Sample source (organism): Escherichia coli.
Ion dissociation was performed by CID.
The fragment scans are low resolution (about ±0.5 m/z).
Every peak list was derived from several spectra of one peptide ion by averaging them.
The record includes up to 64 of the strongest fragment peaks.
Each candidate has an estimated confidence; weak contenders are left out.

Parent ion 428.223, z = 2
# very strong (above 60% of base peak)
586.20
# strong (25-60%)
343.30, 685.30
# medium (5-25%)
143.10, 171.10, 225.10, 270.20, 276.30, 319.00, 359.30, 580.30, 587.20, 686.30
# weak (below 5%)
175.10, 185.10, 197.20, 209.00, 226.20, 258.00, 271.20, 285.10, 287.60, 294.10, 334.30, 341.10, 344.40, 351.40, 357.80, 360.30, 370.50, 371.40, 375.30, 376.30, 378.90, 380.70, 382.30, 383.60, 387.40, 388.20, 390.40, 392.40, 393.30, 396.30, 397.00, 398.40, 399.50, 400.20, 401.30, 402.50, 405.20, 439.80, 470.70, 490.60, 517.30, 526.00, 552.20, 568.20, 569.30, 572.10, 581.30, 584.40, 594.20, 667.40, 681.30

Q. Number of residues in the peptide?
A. Residue count: 7.

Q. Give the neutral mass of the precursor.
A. In daltons, 854.431, from (m/z − 1.00728) × 2.

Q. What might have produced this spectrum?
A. GLVYM[Oxidation]TR
Chance of being right: 0.99
Runners-up: -

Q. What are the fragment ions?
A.
276.30 y2
586.20 y4
685.30 y5
343.30 y5 2+
171.10 b2
270.20 b3
580.30 b5
568.20 y4-H2O
143.10 a2
569.30 y4-H2O isotope
581.30 b5 isotope
587.20 y4 isotope
686.30 y5 isotope

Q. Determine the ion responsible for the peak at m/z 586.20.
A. At m/z 586.20 the ion is y4, which denotes the last 4 residues (YMTR), charge 1+.